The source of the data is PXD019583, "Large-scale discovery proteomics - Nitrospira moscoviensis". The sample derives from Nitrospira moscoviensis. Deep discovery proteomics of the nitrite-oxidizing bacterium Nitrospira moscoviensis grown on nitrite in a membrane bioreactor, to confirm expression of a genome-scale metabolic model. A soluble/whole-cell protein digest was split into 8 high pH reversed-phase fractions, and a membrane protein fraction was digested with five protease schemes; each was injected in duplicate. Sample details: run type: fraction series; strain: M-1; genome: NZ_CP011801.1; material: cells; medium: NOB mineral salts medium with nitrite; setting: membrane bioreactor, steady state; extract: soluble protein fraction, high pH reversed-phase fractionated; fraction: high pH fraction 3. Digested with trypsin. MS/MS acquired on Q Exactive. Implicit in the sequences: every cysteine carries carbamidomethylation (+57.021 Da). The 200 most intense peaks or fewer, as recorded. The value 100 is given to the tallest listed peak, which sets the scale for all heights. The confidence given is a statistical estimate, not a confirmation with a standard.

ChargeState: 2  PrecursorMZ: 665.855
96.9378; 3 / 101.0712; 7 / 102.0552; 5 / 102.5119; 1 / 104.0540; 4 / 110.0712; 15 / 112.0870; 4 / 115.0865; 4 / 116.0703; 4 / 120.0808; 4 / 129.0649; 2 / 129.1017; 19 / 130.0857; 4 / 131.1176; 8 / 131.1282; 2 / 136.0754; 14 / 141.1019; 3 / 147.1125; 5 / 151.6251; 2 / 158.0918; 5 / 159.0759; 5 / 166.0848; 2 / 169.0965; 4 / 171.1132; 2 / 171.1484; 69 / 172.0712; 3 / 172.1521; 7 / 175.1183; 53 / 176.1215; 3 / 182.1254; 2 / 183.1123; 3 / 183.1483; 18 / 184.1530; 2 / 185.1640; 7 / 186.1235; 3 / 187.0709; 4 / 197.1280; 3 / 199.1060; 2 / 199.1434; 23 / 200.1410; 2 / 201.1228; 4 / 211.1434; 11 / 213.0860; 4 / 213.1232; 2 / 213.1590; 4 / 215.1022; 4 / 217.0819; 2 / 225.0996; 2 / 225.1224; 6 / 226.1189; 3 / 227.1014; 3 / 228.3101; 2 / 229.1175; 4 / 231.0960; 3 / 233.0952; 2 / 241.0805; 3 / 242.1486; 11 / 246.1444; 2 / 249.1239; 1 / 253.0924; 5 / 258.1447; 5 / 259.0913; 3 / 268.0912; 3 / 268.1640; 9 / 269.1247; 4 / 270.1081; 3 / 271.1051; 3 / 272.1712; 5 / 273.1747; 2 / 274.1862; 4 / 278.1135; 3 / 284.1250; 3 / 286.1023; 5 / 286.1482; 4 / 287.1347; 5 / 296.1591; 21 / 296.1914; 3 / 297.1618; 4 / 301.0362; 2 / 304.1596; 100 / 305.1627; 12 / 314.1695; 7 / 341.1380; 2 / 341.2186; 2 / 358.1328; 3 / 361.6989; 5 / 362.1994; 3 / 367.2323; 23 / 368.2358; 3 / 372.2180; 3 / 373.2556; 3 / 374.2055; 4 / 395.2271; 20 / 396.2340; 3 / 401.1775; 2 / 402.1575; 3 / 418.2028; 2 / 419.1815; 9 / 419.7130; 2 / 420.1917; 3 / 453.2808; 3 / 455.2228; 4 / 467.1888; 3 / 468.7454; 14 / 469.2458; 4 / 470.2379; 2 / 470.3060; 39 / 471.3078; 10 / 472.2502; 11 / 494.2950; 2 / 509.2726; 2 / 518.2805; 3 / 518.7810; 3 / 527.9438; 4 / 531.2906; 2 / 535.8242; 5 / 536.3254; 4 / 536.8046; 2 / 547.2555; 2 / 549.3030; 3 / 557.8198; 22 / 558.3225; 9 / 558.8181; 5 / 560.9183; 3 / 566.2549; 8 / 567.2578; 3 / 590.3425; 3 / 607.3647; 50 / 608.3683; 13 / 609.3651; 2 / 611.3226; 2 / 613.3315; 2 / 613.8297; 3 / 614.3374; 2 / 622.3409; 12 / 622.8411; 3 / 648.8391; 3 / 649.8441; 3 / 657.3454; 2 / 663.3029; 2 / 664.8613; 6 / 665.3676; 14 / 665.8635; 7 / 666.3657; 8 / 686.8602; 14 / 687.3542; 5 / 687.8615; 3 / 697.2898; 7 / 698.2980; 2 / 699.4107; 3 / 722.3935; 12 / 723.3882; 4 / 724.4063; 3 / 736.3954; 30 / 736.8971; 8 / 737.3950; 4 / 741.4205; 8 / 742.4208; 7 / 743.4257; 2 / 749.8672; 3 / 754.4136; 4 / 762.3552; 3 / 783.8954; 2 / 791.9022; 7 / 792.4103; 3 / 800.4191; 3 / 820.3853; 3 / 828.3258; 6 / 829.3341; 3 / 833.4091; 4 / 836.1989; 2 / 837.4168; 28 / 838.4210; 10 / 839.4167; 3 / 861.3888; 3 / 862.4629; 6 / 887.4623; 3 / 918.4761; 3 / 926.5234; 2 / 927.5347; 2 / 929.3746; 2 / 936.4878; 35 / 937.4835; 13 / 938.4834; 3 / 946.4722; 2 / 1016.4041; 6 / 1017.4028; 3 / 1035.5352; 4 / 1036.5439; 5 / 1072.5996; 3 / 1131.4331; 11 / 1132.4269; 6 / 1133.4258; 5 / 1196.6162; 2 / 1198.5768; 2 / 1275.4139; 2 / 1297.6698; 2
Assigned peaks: {"175.1183": "y1 +R", "274.1862": "y2 +V", "373.2556": "y3 +V", "470.3060": "y4 +P", "607.3647": "y5 +H", "722.3935": "y6 +D", "361.6989": "y6^2+", "837.4168": "y7 +D", "936.4878": "y8 +V", "468.7454": "y8^2+", "518.2805": "y9^2+ +V", "296.1591": "b3 +(pyro)-QAL", "395.2271": "b4 +V", "494.2950": "b5 +V", "158.0918": "y1-NH3", "453.2808": "y4-NH3", "590.3425": "y5-NH3", "820.3853": "y7-NH3", "918.4761": "y8-H2O", "509.2726": "y9-H2O^2+", "268.1640": "a3", "367.2323": "a4", "657.3454": "prec-NH3^2+", "314.1695": "internal VVD", "467.1888": "internal VDDH", "101.0712": "Q immonium", "110.0712": "H immonium", "112.0870": "R-NH3 immonium", "176.1215": "y1 13C", "297.1618": "b3 13C", "362.1994": "y6^2+ 13C", "368.2358": "a4 13C", "396.2340": "b4 13C", "469.2458": "y8^2+ 13C", "471.3078": "y4 13C", "518.7810": "y9^2+ 13C", "608.3683": "y5 13C", "838.4210": "y7 13C", "839.4167": "y7 13C2", "937.4835": "y8 13C", "938.4834": "y8 13C2"}
Top candidate: (pyro)-QALVVDDHPVVR
Match probability: 0.98
Also possible: none
Modifications: cyclisation to pyroglutamate on the N-terminus
Monoisotopic mass: 1329.7041 Da
Neutral mass: 1329.695 Da